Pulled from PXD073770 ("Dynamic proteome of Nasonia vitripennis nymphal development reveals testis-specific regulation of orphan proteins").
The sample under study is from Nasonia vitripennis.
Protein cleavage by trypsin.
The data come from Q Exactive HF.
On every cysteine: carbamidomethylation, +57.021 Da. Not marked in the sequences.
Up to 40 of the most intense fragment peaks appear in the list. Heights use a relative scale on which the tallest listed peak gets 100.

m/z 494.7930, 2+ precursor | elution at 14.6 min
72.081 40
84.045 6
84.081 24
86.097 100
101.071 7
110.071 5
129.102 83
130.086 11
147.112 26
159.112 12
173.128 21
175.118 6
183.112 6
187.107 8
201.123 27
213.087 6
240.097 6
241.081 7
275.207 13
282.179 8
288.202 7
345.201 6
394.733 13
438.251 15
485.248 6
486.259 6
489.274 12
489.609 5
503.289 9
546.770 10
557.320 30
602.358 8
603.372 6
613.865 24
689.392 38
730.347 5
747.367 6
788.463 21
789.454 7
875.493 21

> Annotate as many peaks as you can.
147.112 y1, 275.207 y2, 503.289 y4, 602.358 y5, 689.392 y6, 345.201 y6^2, 788.463 y7, 394.733 y7^2, 875.493 y8, 438.251 y8^2, 201.123 b2, 129.102 y1-H2O, 130.086 y1-NH3, 486.259 y4-NH3, 183.112 b2-H2O, 282.179 b3-H2O, 173.128 a2, 159.112 int SV-CO, 187.107 int SV, 72.081 Imm-V, 84.081 Imm-K-NH3, 86.097 Imm-L/I

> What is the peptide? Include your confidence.
ISVSVNNKK
P(correct): 0.99

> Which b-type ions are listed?
b2.

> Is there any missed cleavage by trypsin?
1, namely after K8.